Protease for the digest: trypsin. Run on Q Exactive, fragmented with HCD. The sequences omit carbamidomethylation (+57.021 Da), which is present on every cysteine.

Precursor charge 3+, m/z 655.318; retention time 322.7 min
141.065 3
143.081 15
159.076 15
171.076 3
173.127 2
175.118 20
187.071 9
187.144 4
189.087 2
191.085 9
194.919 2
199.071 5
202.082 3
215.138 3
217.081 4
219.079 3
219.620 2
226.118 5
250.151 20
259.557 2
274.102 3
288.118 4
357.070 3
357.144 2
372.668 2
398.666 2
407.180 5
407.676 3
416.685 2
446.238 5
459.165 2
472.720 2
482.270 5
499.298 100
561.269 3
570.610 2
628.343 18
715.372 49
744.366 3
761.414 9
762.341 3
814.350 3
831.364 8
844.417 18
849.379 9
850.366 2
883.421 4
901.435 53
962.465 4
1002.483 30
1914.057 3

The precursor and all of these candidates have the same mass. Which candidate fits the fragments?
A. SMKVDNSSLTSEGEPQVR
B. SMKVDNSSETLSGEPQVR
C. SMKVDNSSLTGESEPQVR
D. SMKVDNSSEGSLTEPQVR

C fits best.

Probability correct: 99%
Annotated peaks:
175.118  y1
499.298  y4
250.151  y4^2
628.343  y5
715.372  y6
844.417  y7
901.435  y8
1002.483  y9
219.079  b2
446.238  b4
561.269  b5
762.341  b7
849.379  b8
962.465  b9
482.270  y4-NH3
883.421  y8-H2O
372.668  b7-H2O^2
831.364  b8-H2O
191.085  a2
141.065  int. TG-H2O
159.076  int. TG
187.071  int. GE
187.144  int. LT-CO
189.087  int. ES-CO
199.071  int. ES-H2O
202.082  int. NS
215.138  int. LT
217.081  int. ES
226.118  int. PQ
274.102  int. GES
288.118  int. TGE